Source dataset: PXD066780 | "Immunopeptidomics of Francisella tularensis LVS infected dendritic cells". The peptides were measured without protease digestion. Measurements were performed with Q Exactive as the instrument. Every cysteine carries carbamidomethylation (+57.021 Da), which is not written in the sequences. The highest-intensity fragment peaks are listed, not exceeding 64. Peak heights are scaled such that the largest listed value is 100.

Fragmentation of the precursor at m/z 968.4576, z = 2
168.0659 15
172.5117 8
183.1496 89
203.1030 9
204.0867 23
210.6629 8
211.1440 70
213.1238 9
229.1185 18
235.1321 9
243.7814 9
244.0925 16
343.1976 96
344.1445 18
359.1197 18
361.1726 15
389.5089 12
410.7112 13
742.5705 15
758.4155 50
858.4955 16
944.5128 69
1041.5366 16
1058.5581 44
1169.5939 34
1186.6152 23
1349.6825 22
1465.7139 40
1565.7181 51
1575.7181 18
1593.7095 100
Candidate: IDDQDYQNSVTRSAPIN
Confidence in the match: 99%
Mods: none
Error: +1.9 ppm
Explained intensity: 77%
Bonds covered: 8 of 16
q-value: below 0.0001
Organism: Mus musculus
Labelled peaks:
internal PI-28: 183.1496
internal PI: 211.1440
b2: 229.1185
internal DQ: 244.0925
y3: 343.1976
b3: 344.1445
internal DDQ: 359.1197
y7: 758.4155
y9: 944.5128
y10-17: 1041.5366
y10: 1058.5581
y11-17: 1169.5939
y11: 1186.6152
y12: 1349.6825
a14: 1565.7181
b14: 1593.7095